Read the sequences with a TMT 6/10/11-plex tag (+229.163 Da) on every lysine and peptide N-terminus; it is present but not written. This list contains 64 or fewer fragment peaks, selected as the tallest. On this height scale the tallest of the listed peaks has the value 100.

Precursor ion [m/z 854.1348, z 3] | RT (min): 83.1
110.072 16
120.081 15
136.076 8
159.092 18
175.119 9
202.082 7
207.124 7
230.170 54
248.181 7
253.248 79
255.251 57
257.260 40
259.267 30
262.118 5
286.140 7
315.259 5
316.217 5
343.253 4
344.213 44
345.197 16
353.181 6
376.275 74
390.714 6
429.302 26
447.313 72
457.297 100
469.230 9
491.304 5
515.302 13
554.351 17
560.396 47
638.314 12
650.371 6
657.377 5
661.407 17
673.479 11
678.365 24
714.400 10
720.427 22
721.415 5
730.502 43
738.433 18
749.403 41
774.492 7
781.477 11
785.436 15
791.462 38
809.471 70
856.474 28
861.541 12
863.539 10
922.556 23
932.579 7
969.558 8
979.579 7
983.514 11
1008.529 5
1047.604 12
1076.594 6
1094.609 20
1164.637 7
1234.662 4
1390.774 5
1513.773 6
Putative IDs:
- NLPPSALGDASNFDAMGLLAK, very strong
Molecular formula: C108[13C]8H188N26[15N]2O34S
Monoisotopic mass: 2559.3773 Da
Precursor mass error: +2.1 ppm
Matched intensity: 61%
Bonds covered: 16 of 20
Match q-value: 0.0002
Order not fixed by the main ion series: P4-S5, A10-F13
Peak identities: y1 +K = 376.275, y2 +A = 447.313, y3 +L = 560.396, y4 +L = 673.479, y5 +G = 730.502, y6 +M = 861.541, y7 +A = 932.579, y8 +D = 1047.604, b1 +N = 344.213, b2 +L = 457.297, b3 +P = 554.351, b5 +PS = 738.433, b6 +A = 809.471, b7 +L = 922.556, b8 +G = 979.579, b9 +D = 1094.609, b13 = 1513.773, y8-H2O²⁺ = 515.302, b5-H2O = 720.427, b5-NH3 = 721.415, b6-H2O = 791.462, b9-H2O = 1076.594, b11-H2O = 1234.662, a1 = 316.217, a2 = 429.302, a6 = 781.477, internal-SN = 202.082, internal-NF = 262.118, internal-LGD = 286.140, internal-PPSA = 353.181, immonium F = 120.081, intact tag = 230.170

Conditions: The analysed material came from Lathyrus oleraceus subsp. oleraceus. The sample: material: seed protein isolate. Proteolysis: trypsin. Acquired on Q Exactive.